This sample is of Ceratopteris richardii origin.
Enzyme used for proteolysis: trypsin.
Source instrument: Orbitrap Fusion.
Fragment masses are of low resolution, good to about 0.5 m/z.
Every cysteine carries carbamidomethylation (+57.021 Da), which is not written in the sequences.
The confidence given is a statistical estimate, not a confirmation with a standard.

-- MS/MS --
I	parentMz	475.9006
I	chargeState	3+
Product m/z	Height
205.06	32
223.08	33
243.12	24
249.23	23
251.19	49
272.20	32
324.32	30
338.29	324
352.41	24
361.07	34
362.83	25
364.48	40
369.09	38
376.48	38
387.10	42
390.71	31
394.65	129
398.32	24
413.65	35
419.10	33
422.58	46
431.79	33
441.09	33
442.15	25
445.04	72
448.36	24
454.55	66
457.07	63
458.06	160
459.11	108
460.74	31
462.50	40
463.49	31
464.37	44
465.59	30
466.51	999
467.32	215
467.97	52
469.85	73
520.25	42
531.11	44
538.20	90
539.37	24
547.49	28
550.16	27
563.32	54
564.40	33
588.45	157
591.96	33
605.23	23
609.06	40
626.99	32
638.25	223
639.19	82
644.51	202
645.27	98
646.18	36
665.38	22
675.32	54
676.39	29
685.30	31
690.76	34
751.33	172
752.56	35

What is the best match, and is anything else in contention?
1. HIDTAHLYGNER (prob. 99%)

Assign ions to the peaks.
b(2) (251.19), b(6)++ (338.29), b(7)++ (394.65), b(5)-H2O (520.25), b(5) (538.20), b(5) M+1 (539.37), y(10)++ (588.45), y(5) (638.25), y(5) M+1 (639.19), b(6) (675.32), b(6) M+1 (676.39), y(6) (751.33)

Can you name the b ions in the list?
b2, b5, b6 and b7.

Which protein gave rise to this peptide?
NADP-dependent oxidoreductase domain-containing protein (KP509_02G064300, A0A8T2VA47), residues 158 to 169.